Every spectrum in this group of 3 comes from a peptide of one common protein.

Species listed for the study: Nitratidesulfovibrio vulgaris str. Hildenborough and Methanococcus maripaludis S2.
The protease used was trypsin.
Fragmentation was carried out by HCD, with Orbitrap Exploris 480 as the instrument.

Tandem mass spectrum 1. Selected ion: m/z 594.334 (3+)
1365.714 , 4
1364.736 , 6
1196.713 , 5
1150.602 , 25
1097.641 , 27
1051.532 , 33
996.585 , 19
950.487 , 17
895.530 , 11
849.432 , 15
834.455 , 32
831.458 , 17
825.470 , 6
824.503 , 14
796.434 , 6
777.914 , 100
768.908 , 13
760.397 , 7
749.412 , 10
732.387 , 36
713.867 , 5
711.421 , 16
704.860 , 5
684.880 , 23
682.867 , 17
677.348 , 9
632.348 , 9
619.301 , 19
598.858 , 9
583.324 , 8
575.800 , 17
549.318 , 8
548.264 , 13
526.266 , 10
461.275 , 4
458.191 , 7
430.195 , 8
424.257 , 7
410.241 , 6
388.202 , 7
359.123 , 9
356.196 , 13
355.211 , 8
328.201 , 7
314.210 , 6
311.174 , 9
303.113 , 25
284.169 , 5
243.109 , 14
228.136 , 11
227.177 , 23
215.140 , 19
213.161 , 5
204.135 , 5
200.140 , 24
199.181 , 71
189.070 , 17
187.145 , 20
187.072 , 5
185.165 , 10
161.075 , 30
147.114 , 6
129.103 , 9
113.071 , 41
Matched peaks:
y1 147.11
y2 284.17
y3 355.21
y5 583.32
y6 711.42
y7 824.50
y8 895.53
y9 996.59
y10 1097.64
y10(2+) 549.32
y11 1196.71
y11(2+) 598.86
y13(2+) 684.88
y15(2+) 777.91
y16(2+) 834.46
b2 227.18
b15(2+) 749.41
y1-18 129.10
y15-18(2+) 768.91
a2 199.18
int. GE 187.07
int. GEGD 359.12
Potential peptides:
1. ILGEGDVTTAIKVEAHK (prob. 0.99)
Apparently also in the isolation window: GANLVIAGGMGAR, 2+, precursor 593.82. Ions: b3 243.11, b4 356.20, y6 548.26, y7 619.30, y8 732.39, y9 831.46

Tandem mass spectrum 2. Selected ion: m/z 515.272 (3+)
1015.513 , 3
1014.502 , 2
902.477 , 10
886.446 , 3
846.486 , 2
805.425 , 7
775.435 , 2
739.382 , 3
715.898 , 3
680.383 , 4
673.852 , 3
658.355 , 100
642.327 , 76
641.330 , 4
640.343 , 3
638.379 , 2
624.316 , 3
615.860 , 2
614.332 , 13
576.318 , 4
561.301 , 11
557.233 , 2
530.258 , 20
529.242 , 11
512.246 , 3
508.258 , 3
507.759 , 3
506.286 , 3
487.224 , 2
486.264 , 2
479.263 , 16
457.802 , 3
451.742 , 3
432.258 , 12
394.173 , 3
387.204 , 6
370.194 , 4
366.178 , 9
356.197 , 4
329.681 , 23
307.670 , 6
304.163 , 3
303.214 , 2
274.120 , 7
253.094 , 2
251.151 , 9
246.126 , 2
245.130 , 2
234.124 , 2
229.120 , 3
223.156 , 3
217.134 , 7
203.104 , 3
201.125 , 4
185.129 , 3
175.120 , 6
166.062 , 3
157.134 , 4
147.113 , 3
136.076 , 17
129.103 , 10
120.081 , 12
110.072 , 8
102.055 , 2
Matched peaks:
y1 147.11
y2 303.21
y3 432.26
y4 561.30
y5 658.36
y5(2+) 329.68
y6 805.43
y7 902.48
y7(2+) 451.74
b2 251.15
b3 366.18
b4 479.26
b5 642.33
b6 739.38
b6(2+) 370.19
b7 886.45
y1-18 129.10
y5-18 640.34
y5-17 641.33
b5-18 624.32
a2 223.16
a5 614.33
int. DL-28 201.13
int. PF-28 217.13
int. DL 229.12
int. PF 245.13
int. HD 253.09
int. PEER 512.25
int. HDLY 529.24
imm(E) 102.06
imm(H) 110.07
imm(F) 120.08
imm(Y) 136.08
Potential peptides:
1. LHDLYPFPEERK (prob. 0.99)

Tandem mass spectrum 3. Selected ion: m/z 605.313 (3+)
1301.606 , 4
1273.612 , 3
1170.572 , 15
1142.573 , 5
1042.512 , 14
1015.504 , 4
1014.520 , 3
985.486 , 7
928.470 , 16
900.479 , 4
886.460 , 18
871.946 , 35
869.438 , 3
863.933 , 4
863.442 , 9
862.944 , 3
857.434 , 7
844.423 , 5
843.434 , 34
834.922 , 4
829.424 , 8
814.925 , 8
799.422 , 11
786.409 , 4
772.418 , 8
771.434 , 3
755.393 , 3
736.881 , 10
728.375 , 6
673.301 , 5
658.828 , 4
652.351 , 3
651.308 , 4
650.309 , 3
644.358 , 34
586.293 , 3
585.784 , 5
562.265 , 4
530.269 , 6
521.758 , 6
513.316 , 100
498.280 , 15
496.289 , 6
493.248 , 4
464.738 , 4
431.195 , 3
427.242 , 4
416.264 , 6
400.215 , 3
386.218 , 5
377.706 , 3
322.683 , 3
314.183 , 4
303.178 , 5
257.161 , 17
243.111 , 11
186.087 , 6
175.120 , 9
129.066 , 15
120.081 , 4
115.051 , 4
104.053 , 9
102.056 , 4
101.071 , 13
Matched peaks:
y1 175.12
y2 303.18
y3 416.26
y4 513.32
y4(2+) 257.16
y5 644.36
y5(2+) 322.68
y6 772.42
y8 886.46
y9 1015.50
y12(2+) 658.83
y13(2+) 736.88
y14(2+) 786.41
y15(2+) 814.93
y16(2+) 843.43
y17(2+) 871.95
b2 129.07
b3 186.09
b4 243.11
b6 498.28
b8 652.35
b9 799.42
b9(2+) 400.22
b10 928.47
b10(2+) 464.74
b11 985.49
b11(2+) 493.25
b12 1042.51
b12(2+) 521.76
b13 1170.57
b13(2+) 585.78
b14 1301.61
b14(2+) 651.31
y4-17 496.29
y6-17 755.39
y8-17 869.44
y12-17(2+) 650.31
y16-17(2+) 834.92
y17-18(2+) 862.94
a2 101.07
a9 771.43
a12 1014.52
a13 1142.57
a14 1273.61
int. GG 115.05
int. PGFE 431.20
imm(E) 102.06
imm(M) 104.05
imm(F) 120.08
Potential peptides:
1. AGGGVRPGFEGGQMPLQR (prob. 0.99)

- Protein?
  Large ribosomal subunit protein uL15 (rplO, Q72CG1, Nitratidesulfovibrio vulgaris).

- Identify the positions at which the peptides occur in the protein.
  LHDLYPFPEERK (3-14), AGGGVRPGFEGGQMPLQR (42-59), ILGEGDVTTAIKVEAHK (111-127).

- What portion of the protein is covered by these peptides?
  The coverage comes to 47 of 148 residues, or 32%.